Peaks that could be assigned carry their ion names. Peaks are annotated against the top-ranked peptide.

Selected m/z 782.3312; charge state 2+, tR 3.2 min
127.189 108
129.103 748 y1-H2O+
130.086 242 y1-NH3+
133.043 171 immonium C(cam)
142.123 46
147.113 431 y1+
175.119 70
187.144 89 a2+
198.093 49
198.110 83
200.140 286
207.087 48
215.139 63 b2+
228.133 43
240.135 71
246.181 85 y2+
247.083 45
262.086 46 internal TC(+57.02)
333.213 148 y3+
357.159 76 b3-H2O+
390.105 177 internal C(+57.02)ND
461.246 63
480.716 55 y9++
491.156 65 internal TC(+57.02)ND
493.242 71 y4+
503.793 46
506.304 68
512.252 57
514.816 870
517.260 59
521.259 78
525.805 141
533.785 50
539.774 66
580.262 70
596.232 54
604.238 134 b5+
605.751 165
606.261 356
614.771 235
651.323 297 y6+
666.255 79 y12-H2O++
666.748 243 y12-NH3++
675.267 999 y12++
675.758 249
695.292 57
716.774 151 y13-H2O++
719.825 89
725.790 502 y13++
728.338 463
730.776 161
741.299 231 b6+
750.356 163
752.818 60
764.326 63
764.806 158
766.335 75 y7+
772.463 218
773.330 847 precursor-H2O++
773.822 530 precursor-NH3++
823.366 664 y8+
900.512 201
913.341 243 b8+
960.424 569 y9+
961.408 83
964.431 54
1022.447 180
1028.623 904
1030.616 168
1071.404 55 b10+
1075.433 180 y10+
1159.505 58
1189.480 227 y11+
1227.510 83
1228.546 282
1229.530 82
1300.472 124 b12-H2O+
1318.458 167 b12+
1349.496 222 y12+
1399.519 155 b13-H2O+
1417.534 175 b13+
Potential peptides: {"LTC(+57.02)NDHGDGTC(+57.02)SVK": "99%"}
Molecular formula: C60H98N20O25S2; Monoisotopic mass: 1562.6453 Da; Precursor error: +1.6 ppm; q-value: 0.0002; Precursor neutral mass: 1562.648 Da; Residues whose order the peaks leave open: G9-T10

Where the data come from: Digestion enzyme: trypsin. Peptides were fragmented with HCD.